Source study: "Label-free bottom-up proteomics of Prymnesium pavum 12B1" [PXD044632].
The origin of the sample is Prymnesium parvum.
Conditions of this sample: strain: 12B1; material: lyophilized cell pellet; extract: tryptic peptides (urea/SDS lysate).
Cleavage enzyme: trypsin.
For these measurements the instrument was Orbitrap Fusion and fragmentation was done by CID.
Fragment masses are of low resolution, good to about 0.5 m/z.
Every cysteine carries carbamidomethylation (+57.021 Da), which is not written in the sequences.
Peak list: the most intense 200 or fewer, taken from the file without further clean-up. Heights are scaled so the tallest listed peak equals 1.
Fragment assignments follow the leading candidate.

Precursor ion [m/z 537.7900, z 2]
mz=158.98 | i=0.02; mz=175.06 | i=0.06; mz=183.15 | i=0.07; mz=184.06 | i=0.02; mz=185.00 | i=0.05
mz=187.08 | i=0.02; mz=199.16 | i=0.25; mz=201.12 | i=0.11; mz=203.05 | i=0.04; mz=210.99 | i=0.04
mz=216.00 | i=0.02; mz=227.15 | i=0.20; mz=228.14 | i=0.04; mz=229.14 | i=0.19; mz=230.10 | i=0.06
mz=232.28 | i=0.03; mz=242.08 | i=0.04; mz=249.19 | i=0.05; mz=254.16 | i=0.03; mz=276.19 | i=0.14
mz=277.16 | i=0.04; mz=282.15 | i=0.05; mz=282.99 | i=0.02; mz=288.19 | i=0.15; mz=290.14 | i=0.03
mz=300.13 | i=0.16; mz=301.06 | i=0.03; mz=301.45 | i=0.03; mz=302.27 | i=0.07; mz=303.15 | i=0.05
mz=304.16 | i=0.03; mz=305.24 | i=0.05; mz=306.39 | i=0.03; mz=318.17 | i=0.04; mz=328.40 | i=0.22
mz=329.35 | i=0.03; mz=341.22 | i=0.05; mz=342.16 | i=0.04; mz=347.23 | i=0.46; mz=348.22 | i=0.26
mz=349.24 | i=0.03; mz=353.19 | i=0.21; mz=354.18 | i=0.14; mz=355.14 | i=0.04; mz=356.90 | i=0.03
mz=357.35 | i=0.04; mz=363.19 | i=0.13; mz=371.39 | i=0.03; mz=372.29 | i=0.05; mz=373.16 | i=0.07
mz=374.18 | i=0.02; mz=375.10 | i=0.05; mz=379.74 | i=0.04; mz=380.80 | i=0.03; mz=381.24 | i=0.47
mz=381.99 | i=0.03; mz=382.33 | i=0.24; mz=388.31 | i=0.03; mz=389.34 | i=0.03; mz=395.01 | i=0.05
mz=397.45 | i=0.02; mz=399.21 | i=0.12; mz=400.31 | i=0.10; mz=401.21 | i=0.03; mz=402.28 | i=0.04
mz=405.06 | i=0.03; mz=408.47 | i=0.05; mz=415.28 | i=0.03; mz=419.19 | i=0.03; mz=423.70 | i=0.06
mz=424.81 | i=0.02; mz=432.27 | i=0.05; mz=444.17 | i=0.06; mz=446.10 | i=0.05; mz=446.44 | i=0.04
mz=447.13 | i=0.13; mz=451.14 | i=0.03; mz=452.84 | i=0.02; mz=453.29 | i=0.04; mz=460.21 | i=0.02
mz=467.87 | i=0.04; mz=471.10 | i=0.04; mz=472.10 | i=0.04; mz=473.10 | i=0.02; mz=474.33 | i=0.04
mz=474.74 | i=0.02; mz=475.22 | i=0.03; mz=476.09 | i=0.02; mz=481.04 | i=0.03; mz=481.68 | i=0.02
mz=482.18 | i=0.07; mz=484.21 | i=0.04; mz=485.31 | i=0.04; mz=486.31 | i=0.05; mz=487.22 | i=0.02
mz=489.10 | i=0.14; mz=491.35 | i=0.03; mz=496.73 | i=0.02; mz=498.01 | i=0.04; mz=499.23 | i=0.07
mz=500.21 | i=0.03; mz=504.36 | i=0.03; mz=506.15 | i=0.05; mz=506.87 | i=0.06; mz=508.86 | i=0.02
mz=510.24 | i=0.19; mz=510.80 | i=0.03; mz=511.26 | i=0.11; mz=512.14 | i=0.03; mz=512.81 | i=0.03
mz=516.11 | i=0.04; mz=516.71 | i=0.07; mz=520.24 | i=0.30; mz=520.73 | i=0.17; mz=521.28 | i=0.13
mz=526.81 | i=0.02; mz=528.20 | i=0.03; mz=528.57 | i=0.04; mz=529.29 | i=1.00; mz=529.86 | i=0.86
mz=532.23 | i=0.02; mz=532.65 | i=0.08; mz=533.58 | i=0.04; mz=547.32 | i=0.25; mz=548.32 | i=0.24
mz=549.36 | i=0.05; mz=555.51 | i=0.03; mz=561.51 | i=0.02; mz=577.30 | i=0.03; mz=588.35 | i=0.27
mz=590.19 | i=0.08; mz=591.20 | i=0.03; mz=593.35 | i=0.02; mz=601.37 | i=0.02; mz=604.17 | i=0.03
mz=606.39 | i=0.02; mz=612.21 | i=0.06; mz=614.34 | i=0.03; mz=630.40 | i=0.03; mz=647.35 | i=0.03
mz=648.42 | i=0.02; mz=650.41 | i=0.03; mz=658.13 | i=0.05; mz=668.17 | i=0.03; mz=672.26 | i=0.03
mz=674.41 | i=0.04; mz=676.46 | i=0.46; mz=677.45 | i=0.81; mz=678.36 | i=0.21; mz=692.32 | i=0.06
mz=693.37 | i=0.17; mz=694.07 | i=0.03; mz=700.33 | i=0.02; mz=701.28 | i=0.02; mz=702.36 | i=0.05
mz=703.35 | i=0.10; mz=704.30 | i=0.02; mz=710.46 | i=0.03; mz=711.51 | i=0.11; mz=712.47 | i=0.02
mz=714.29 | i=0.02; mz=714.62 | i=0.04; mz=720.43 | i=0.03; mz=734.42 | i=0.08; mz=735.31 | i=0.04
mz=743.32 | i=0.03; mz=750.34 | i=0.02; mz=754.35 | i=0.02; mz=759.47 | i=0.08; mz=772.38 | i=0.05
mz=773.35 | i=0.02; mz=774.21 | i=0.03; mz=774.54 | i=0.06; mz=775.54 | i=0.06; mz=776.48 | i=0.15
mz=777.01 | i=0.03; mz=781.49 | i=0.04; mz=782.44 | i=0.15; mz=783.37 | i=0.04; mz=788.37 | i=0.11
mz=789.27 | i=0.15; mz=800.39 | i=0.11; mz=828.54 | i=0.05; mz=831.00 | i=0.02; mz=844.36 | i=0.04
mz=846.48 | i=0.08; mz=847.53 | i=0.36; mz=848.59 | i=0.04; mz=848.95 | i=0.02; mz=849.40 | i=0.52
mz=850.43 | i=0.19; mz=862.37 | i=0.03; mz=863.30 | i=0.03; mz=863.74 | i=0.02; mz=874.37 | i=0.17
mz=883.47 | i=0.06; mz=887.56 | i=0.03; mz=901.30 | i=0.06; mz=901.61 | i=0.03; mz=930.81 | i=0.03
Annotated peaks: 201.12 is a2, 229.14 is b2, 276.19 is y2, 300.13 is b3, 347.23 is y3, 381.24 is b4-H2O, 399.21 is b4, 510.24 is b5-H2O, 547.32 is y5, 676.46 is y6
First choice: EVAVETVATR
Est. probability: 99%
Other candidates: none
Modified residues: none
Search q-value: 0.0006
From protein: IPT/TIG domain-containing protein (AB1Y20_017818, A0AB34JN64)
Residues: 1920-1929
Residues the ladder does not order: E1-V2, T6-V7, T9-R10